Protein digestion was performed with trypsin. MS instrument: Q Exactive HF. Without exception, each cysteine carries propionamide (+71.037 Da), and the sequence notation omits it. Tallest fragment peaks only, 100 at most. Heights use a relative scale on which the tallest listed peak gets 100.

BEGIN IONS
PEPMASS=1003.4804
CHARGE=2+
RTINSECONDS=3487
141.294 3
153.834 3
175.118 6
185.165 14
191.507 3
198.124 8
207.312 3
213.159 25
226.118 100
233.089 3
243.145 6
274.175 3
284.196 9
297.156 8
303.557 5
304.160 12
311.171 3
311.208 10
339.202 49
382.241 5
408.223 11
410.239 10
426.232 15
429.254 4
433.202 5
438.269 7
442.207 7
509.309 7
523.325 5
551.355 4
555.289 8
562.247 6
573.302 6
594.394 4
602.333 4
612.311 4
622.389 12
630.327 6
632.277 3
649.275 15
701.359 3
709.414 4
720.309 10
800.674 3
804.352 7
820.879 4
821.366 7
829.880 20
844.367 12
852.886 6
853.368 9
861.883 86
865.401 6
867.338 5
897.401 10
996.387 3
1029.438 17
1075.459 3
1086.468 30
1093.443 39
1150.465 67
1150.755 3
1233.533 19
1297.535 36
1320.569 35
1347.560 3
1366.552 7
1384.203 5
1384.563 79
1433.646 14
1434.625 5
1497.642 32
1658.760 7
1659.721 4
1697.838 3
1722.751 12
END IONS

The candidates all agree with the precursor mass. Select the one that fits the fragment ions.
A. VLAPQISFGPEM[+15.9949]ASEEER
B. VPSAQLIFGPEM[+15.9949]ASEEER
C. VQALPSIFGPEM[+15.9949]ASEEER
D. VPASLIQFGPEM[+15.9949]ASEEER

VLAPQISFGPEM[+15.9949]ASEEER, candidate A. Looking at matched b and y ions, we get 21 for A, 12 for B, 14 for C and 12 for D.

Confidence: high, 99%
Labelled peaks: 175.118 -> y1+; 185.165 -> a2+; 198.124 -> PQ-CO internal; 213.159 -> b2+; 226.118 -> PQ internal; 284.196 -> b3+; 297.156 -> APQ internal; 304.160 -> y2+; 339.202 -> PQI internal; 410.239 -> LAPQ internal; 426.232 -> PQIS internal; 433.202 -> y3+; 509.309 -> b5+; 562.247 -> y4+; 573.302 -> PQISF internal; 594.394 -> a6+; 622.389 -> b6+; 630.327 -> PQISFG internal; 649.275 -> y5+; 709.414 -> b7+; 720.309 -> y6+; 804.352 -> y14-H2O++; 829.880 -> y15-CH4SO++; 852.886 -> y15-H2O++; 853.368 -> y15-NH3++; 861.883 -> y15++; 865.401 -> y16-CH4SO++; 867.338 -> y7+; 897.401 -> y16++; 996.387 -> y8+; 1029.438 -> y9-CH4SO+; 1086.468 -> y10-CH4SO+; 1093.443 -> y9+; 1150.465 -> y10+; 1233.533 -> y11-CH4SO+; 1297.535 -> y11+; 1320.569 -> y12-CH4SO+; 1366.552 -> y12-H2O+; 1384.563 -> y12+; 1433.646 -> y13-CH4SO+; 1497.642 -> y13+; 1658.760 -> y15-CH4SO+; 1722.751 -> y15+